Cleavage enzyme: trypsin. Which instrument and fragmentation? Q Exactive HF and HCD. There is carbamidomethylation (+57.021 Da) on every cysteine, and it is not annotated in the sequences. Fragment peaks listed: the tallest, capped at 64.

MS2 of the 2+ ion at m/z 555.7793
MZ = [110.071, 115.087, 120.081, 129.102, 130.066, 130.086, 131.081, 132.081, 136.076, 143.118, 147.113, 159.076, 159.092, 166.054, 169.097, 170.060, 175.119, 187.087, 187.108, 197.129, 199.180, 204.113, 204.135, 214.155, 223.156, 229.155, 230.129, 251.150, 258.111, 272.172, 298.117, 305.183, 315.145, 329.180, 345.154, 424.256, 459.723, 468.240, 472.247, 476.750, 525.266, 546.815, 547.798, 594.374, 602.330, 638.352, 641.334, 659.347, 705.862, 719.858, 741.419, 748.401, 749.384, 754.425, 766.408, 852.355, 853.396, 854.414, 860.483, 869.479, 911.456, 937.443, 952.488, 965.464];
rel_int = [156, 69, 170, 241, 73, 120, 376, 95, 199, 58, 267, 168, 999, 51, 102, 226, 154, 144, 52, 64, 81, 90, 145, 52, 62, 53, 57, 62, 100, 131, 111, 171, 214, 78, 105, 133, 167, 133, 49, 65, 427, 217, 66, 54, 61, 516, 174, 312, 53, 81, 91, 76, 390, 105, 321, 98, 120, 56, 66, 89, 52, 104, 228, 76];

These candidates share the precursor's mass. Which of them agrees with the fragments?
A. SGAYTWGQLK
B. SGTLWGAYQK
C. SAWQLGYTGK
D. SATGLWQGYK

C
Count the b and y ions that match: 1 for A, 1 for B, 11 for C and 4 for D.

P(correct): 90%
Fragment matches: y1 +K (147.113), y2 +G (204.135), y3 +T (305.183), y4 +Y (468.240), y5 +G (525.266), y6 +L (638.352), y7 +Q (766.408), y8 +W (952.488), y8²⁺ (476.750), b2 +SA (159.076), b3 +W (345.154), y1-H2O (129.102), y1-NH3 (130.086), y2-NH3 (187.108), y7-H2O (748.401), y7-NH3 (749.384), a2 (131.081), WQ internal (315.145), immonium Y (136.076), immonium W (159.092)